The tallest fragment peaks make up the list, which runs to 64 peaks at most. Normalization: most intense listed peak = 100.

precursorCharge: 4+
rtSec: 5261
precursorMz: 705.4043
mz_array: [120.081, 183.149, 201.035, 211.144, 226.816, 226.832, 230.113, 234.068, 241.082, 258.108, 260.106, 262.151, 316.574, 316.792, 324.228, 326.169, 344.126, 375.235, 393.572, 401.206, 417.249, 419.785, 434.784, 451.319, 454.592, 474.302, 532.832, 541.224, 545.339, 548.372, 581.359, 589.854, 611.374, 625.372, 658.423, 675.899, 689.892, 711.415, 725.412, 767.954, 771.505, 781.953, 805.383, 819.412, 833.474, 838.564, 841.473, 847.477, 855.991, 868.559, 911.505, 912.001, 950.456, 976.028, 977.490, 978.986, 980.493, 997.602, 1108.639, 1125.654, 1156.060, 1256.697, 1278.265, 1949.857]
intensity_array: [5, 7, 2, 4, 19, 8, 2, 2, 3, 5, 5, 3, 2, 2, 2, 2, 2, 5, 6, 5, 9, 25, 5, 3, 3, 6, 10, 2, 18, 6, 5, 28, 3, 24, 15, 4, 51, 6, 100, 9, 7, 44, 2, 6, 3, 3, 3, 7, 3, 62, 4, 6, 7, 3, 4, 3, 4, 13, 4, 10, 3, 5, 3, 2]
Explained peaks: 262.151 -> y(2) +SR, 375.235 -> y(3) +L, 474.302 -> y(4) +V, 545.339 -> y(5) +A, 658.423 -> y(6) +I, 771.505 -> y(7) +L, 868.559 -> y(8) +P, 434.784 -> y(8)^2+, 997.602 -> y(9) +E, 1125.654 -> y(10) +Q, 1256.697 -> y(11) +M, 838.564 -> b(2) +[TMTpro]-TK[TMTpro], 419.785 -> b(2)^2+, 532.832 -> b(4)^2+ +PE, 589.854 -> b(5)^2+ +N, 625.372 -> b(6)^2+ +A, 689.892 -> b(7)^2+ +E, 725.412 -> b(8)^2+ +A, 781.953 -> b(9)^2+ +L, 847.477 -> b(10)^2+ +M, 911.505 -> b(11)^2+ +Q, 976.028 -> b(12)^2+ +E, 1108.639 -> y(10)-NH3, 183.149 -> internal PL-CO, 211.144 -> internal PL, 230.113 -> internal QE-CO, 258.108 -> internal QE, 260.106 -> internal MQ, 324.228 -> internal PLI, 541.224 -> internal PENAE, 912.001 -> b(11)^2+ isotope
Ranking:
- [TMTpro]-TK[TMTpro]PENAEALMQEPLIAVLSR: 0.99
Theoretical neutral mass: 2817.5919 Da
Error: -1.4 ppm
Explained intensity: 76%
Bonds covered: 16 of 19
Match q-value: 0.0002
Organism: Bdellovibrio bacteriovorus

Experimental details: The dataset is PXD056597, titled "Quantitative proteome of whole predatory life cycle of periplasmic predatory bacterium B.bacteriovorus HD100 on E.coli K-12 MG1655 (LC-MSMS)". The sample under study is from Bdellovibrio bacteriovorus HD100. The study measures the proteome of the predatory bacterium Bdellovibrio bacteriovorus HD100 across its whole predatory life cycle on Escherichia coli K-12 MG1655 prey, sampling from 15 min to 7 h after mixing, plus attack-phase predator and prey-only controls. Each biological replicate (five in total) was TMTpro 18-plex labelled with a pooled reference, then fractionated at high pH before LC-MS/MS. Experimental condition: strain: HD100 and K-12 MG1655; material: cell pellet; genotype: wild type; medium: Ca/HEPES buffer. The digesting enzyme was trypsin. The instrument used was Orbitrap Fusion Lumos.